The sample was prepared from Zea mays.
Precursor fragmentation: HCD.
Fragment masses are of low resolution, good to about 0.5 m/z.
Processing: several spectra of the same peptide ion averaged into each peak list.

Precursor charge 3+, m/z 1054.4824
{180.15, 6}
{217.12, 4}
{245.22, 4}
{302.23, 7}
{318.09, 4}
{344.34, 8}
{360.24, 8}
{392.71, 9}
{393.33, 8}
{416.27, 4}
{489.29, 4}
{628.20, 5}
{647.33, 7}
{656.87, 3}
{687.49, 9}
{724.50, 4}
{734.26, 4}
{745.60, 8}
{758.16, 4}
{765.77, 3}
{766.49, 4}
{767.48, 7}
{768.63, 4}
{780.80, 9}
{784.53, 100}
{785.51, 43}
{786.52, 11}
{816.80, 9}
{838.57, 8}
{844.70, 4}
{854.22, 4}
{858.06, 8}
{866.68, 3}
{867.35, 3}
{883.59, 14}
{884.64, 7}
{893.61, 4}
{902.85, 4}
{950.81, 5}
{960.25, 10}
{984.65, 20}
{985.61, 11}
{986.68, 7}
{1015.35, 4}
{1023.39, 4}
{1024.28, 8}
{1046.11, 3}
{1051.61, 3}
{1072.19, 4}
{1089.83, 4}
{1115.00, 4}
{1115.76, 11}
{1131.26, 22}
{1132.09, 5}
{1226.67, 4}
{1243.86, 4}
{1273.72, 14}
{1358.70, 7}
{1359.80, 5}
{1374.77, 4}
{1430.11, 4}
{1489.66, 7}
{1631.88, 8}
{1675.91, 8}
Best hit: PFDSAEPREEDTDAATADQMTVPPTNVTR
Match confidence: 99%
PTMs: none; Calculated monoisotopic mass: 3160.4255 Da; Bond coverage: 15 of 28; Order not shown by the fragments: P1-F2, S4-E6, P7-D11, T16-D18, P24-T25, N26-R29
Peak annotations:
784.53  y7
785.51  y7 iso1
1131.26  b21-H2O++
984.65  y9
883.59  y8
1273.72  b11
1115.76  y10
985.61  y9 iso1
960.25  b18++
392.71  y7++
687.49  y6
780.80  b14++
816.80  b15++
360.24  b3
1631.88  b15
858.06  b16-H2O++
344.34  y6++
1024.28  b19++
745.60  b13++
884.64  y8 iso1
767.48  y7-NH3
1489.66  b13
647.33  b6
1243.86  y11
1374.77  b12
245.22  b2
893.61  b17-H2O++
1226.67  y11-NH3
489.29  y4
1089.83  b20++
768.63  y7-NH3 iso1